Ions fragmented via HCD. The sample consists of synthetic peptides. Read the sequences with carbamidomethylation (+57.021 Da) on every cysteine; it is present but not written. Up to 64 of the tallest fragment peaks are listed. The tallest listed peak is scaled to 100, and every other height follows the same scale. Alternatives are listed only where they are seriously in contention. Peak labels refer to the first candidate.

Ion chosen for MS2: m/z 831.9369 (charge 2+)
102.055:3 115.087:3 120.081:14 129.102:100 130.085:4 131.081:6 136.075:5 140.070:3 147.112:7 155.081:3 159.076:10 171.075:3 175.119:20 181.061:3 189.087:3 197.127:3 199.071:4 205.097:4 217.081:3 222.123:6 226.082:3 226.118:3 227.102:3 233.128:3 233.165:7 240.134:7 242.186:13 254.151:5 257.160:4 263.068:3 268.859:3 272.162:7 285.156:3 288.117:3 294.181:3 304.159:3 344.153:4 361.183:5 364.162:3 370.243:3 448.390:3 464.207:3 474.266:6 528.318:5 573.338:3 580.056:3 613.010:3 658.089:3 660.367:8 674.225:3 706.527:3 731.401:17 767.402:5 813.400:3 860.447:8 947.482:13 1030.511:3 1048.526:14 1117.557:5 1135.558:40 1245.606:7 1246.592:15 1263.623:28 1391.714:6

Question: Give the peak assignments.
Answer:
175.12	y_1 +R
304.16	y_2 +E
361.18	y_3 +G
474.27	y_4 +L
573.34	y_5 +V
660.37	y_6 +S
731.40	y_7 +A
860.45	y_8 +E
947.48	y_9 +S
1048.53	y_10 +T
1135.56	y_11 +S
1263.62	y_12 +Q
1391.71	y_13 +K
159.08	b_2 +SA
272.16	b_3 +L
528.32	b_5 +KQ
344.15	y_3-NH3
1030.51	y_10-H2O
1117.56	y_11-H2O
1245.61	y_12-H2O
1246.59	y_12-NH3
254.15	b_3-H2O
131.08	a_2
171.08	internal ST-H2O
189.09	internal ST
199.07	internal SE-H2O
217.08	internal SE
242.19	internal LK
257.16	internal KQ
288.12	internal SEA
370.24	internal LKQ
102.06	imm E

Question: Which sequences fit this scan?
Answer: SALKQSTSEASVLGER
Confidence: confident

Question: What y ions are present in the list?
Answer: y1, y2, y3, y4, y5, y6, y7, y8, y9, y10, y11, y12 and y13.

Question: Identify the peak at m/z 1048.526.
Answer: The ion y_10 gives the peak at m/z 1048.526; it corresponds to the last 10 residues (TSEASVLGER), charge 1+.

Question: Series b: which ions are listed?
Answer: b2, b3 and b5.